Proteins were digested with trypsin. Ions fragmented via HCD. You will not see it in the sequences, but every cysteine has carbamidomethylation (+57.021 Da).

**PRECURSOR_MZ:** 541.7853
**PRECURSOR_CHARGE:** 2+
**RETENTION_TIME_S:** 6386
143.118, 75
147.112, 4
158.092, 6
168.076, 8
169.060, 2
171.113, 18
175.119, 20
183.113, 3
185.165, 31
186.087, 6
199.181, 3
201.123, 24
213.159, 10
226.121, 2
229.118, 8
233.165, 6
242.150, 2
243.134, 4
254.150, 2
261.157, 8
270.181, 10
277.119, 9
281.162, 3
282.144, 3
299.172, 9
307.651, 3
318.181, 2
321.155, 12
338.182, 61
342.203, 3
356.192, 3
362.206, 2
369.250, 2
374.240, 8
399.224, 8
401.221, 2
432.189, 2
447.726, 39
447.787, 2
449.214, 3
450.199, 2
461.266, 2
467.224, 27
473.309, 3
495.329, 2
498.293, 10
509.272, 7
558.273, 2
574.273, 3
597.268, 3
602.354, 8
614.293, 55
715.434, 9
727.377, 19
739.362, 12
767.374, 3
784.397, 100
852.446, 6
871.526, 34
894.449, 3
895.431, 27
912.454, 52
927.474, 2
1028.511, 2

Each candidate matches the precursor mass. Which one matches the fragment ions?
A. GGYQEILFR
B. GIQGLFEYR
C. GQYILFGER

The answer is B, GIQGLFEYR. The counts of b and y ions that match are 1 for A, 11 for B and 2 for C.

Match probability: 99%
Ion assignments: 784.397 y6, 143.118 a2, 338.182 y2, 614.293 y4, 912.454 y7, 447.726 y7-H2O 2+, 467.224 y3, 895.431 y7-NH3, 175.119 y1, 727.377 y5, 171.113 b2, 321.155 y2-NH3, 299.172 b3, 277.119 int(FE), 261.157 int(LF), 186.087 int(QG), 158.092 y1-NH3, 233.165 int(LF-CO), 282.144 b3-NH3, 597.268 y4-NH3, 307.651 y4 2+, 356.192 b4, 894.449 y7-H2O, 449.214 y3-H2O, 767.374 y6-NH3, 281.162 b3-H2O, 318.181 int(GLF), 450.199 y3-NH3, 242.150 int(IQ)
Likely also present: DIITEFGGTK, charge 2, m/z 540.78; its peaks: 147.112 y1, 229.118 b2, 342.203 b3, 362.206 y4, 509.272 y5, 739.362 y7, 852.446 y8